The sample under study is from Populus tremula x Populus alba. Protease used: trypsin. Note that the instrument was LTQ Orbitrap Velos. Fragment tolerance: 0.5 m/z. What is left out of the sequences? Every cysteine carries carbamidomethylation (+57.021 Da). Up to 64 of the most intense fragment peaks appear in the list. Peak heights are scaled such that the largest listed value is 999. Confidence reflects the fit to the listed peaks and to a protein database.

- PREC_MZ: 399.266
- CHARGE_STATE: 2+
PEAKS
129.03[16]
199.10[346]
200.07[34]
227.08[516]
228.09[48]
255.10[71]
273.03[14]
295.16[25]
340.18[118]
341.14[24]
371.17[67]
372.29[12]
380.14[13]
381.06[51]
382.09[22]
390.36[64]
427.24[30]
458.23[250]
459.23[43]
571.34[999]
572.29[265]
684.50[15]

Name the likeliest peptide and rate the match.
LLLSPVR (98%)

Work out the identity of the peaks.
371.17 [y3], 458.23 [y4], 571.34 [y5], 227.08 [b2], 340.18 [b3], 427.24 [b4], 199.10 [a2], 390.36 [p-H2O++], 372.29 [y3 M+1], 459.23 [y4 M+1], 572.29 [y5 M+1]

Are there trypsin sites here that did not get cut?
The peptide contains none.

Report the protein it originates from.
Rhodanese domain-containing protein (POPTR_013G128300, A0A2K1Y503, Populus trichocarpa), residues 594 to 600 (not unique: other genes encoding it, 5).